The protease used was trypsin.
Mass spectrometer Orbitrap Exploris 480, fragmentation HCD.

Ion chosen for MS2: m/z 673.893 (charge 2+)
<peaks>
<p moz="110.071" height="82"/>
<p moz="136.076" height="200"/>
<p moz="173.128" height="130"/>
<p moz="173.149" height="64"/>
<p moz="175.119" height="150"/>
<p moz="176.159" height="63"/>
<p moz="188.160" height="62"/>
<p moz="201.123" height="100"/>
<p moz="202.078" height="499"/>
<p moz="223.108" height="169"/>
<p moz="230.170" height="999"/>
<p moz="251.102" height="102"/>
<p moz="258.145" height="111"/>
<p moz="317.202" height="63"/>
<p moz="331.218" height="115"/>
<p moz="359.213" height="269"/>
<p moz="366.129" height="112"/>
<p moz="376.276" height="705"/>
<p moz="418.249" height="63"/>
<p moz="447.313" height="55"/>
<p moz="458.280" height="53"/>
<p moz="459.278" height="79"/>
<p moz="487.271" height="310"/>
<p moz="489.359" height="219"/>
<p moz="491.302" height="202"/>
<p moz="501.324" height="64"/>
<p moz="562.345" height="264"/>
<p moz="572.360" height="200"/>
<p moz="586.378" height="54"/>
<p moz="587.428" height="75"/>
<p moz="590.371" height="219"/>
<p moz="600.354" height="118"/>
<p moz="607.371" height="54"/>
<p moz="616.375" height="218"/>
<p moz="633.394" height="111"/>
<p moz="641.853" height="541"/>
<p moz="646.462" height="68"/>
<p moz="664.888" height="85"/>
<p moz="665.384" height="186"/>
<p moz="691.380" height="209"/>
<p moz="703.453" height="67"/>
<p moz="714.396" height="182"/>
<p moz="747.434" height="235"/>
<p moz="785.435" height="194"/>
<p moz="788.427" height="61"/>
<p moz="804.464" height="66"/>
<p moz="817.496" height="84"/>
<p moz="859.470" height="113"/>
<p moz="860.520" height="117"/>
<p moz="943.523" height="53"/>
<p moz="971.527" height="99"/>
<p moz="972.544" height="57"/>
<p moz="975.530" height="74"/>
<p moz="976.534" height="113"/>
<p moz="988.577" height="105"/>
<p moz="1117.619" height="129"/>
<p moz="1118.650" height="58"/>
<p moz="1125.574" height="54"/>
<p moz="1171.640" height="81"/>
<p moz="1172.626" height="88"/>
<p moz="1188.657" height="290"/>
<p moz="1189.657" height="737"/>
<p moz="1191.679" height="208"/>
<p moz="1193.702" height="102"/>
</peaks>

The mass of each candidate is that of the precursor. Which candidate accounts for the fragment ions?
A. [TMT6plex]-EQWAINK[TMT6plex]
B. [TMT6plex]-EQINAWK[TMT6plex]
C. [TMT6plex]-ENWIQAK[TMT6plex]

B, which is [TMT6plex]-EQINAWK[TMT6plex]. Matches (b and y ions) = 6 for A, 10 for B and 5 for C.

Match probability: 99%
Fragment assignments: {"230.170": "intact tag", "331.218": "a1+", "359.213": "b1+", "376.276": "y1+", "459.278": "a2+", "487.271": "b2+", "572.360": "a3+", "600.354": "b3+", "633.394": "y3+", "664.888": "p-H2O++", "665.384": "p-NH3++", "714.396": "b4+", "747.434": "y4+", "785.435": "b5+", "860.520": "y5+", "988.577": "y6+"}